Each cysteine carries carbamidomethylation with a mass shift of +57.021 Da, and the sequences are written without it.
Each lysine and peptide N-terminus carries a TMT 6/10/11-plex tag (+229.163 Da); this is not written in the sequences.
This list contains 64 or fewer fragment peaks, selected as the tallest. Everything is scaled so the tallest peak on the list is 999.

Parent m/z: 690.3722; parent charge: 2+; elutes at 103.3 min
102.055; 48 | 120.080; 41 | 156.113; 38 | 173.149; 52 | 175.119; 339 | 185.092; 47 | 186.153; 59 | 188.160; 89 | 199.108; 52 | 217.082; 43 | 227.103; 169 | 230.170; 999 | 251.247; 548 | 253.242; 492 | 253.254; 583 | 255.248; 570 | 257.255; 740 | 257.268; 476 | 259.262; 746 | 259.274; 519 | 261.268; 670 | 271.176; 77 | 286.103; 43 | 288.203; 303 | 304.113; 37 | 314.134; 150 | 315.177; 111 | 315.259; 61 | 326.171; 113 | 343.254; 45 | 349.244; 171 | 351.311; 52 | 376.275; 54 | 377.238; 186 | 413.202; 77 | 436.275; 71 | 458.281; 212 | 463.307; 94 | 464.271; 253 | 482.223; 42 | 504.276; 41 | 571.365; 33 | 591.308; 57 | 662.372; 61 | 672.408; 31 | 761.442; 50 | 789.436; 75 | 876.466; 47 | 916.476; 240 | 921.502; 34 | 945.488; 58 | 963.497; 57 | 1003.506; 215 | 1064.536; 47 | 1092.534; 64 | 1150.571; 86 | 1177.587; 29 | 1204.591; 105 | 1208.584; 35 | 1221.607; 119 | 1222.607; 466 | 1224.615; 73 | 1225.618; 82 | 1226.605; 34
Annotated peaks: 175.119 -> y1 | 288.203 -> y2 | 504.276 -> y4 | 591.308 -> y5 | 916.476 -> y8 | 1003.506 -> y9 | 377.238 -> b1 | 464.271 -> b2 | 789.436 -> b5 | 876.466 -> b6 | 963.497 -> b7 | 1092.534 -> b8 | 271.176 -> y2-NH3 | 945.488 -> b7-H2O | 349.244 -> a1 | 436.275 -> a2 | 761.442 -> a5 | 102.055 -> imm. E | 120.080 -> imm. F | 230.170 -> intact tag
ID: FSPEVSSELR (prob. 99%)
Elemental formula: C58[13C]4H99N14[15N]O20; Error: +0.2 ppm; Explained intensity: 29%; Bond coverage: 7 of 9; Source protein: All-trans-retinol 13,14-reductase (MGAL_10B015288, A0A8B6GB47); Location: 120-129; Measured neutral mass: 1378.730 Da; Stretches of unproven order: P3-V5

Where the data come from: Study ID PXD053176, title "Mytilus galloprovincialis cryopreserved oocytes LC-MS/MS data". Sampled organism(s): Mytilus galloprovincialis. Sample conditions: material: oocytes; multiplexed conditions: seawater control, DMSO 1.5 M, ethylene glycol 1.5 M, each cryoprotectant with flash freezing or monitored slow freezing; fraction: 3. Peptides were produced with trypsin as the protease. The measurements were made on LTQ Orbitrap Elite.